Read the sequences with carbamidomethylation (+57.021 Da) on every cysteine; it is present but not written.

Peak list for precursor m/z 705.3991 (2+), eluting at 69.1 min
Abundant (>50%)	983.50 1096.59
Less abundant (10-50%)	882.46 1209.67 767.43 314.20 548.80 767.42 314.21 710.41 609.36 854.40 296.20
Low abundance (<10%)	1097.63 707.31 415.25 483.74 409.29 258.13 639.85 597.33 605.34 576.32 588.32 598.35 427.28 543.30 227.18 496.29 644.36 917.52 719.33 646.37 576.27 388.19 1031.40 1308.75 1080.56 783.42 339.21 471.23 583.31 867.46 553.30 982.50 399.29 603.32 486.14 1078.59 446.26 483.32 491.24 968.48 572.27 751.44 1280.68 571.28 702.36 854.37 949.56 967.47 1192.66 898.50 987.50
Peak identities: 227.18 = int IL | 296.20 = b3-H2O | 314.21 = b3 | 409.29 = b4-H2O | 483.74 = y9-NH3²⁺ | 548.80 = y10²⁺ | 605.34 = y11²⁺ | 609.36 = y5 | 646.37 = y12-NH3²⁺ | 710.41 = y6 | 767.43 = y7 | 783.42 = b8-H2O | 882.46 = y8 | 983.50 = y9 | 1078.59 = y10-H2O | 1096.59 = y10 | 1192.66 = y11-NH3 | 1209.67 = y11 | 1308.75 = y12
Likeliest peptide: TVILTDGTLTFTK - 0.99
Mods: none | Chemical formula: C64H108N14O21 | Theoretical neutral mass: 1408.7813 Da | Error: +1.6 ppm | Bond coverage: 8 of 12 | Species: Flavobacterium johnsoniae | Precursor neutral mass: 1408.784 Da | Order not shown by the fragments: L9-K13

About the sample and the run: Derived from Flavobacterium johnsoniae. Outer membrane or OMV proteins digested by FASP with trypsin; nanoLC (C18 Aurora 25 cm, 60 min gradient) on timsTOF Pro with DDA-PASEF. Recorded for this sample: medium: CYE medium. Protease: trypsin. For these measurements the instrument was timsTOF Pro.